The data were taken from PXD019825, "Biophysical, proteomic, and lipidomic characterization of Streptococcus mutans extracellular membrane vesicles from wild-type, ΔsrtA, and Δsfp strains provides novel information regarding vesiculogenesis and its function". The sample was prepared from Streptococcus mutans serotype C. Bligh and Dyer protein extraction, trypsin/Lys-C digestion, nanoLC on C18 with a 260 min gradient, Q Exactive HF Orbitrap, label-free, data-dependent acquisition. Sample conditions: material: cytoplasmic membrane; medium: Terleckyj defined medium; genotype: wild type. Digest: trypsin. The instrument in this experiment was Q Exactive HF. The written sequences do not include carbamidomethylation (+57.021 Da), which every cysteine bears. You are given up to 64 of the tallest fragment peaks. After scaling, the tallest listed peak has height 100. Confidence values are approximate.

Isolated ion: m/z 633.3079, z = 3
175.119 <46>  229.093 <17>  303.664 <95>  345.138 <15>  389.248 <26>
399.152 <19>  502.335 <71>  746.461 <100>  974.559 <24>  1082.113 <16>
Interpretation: QSEAMDFDDLIMLTLR (prob. 90%)
Calculated mass: 1896.8961 Da; Mass error: +3.0 ppm; Explained intensity: 70%; Backbone bonds with an ion: 6 of 15; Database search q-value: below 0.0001; Protein match: ATP-dependent DNA helicase (pcrA, A0AAX1K3J8); Location: 181-196; Residues the ladder does not order: Q1-E3, A4-D8, D9-L10, I11-M12, T14-L15
Assigned peaks:
175.119 <46>[y1]  229.093 <17>[n/a]  303.664 <95>[n/a]  345.138 <15>[b3]  389.248 <26>[y3]
399.152 <19>[b4-NH3]  502.335 <71>[y4]  746.461 <100>[y6]  974.559 <24>[y8]  1082.113 <16>[n/a]